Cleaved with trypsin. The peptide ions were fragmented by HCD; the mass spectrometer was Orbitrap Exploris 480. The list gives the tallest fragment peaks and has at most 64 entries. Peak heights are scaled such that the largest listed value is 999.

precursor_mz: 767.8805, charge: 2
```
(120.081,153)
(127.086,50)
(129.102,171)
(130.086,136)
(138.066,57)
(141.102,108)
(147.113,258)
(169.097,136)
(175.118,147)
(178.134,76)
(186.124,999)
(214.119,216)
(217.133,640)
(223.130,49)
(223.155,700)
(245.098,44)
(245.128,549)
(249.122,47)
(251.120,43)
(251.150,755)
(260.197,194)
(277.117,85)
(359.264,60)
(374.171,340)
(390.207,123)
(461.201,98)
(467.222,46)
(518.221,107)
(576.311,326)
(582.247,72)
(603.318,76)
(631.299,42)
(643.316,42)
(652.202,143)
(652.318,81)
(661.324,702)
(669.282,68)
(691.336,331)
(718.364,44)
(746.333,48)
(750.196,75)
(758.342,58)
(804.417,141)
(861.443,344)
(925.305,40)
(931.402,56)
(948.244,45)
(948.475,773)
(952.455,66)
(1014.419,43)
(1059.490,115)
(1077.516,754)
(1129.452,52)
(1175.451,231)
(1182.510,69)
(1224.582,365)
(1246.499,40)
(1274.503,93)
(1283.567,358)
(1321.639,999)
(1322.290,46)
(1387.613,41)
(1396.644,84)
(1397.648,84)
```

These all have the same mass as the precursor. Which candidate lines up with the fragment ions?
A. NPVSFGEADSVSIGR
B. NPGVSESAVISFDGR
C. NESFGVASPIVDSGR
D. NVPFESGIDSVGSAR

D

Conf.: 0.99
Assignments:
120.08,imm F
175.12,y1
186.12,a2
214.12,b2
217.13,internal PF-CO
245.13,internal PF
249.12,internal FE-CO
277.12,internal FE
374.17,internal PFE
390.21,y4
461.20,internal PFES
518.22,internal PFESG
576.31,y6
652.32,y13-H2O^2
661.32,y13^2
691.34,y7
804.42,y8
861.44,y9
948.48,y10
1077.52,y11
1224.58,y12
1321.64,y13